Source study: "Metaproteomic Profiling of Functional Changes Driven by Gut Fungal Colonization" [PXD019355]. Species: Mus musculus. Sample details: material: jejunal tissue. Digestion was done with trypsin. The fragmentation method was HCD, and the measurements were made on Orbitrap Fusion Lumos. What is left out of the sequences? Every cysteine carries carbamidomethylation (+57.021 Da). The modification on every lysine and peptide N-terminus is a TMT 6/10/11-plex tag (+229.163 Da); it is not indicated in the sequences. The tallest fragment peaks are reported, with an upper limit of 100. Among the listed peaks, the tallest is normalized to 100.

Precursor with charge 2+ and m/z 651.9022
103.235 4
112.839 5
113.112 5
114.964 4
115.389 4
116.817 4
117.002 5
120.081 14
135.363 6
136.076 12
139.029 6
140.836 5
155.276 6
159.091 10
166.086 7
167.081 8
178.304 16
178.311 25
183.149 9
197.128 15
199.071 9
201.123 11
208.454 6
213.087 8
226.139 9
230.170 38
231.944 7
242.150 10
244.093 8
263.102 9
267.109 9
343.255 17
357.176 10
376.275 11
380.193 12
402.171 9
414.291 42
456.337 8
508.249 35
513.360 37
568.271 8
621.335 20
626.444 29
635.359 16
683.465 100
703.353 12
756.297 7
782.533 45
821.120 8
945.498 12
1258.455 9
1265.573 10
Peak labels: y1 +F (166.09); b1 +L (343.26); b2 +A (414.29); b3 +V (513.36); b4 +I (626.44); b5 +G (683.47); b6 +V (782.53); y2-17 (263.10); F immonium (120.08); intact tag (230.17)
Likeliest peptide: LAVIGVLQNF (prob. 99%)
Modified residues: only the fixed ones
Elemental formula: C59[13C]4H104N13[15N]O15
Theoretical neutral mass: 1301.7910 Da
Mass error: -0.9 ppm
Share of listed intensity explained: 45%
Precursor neutral mass: 1301.790 Da
Specificity: one end was not made by the enzyme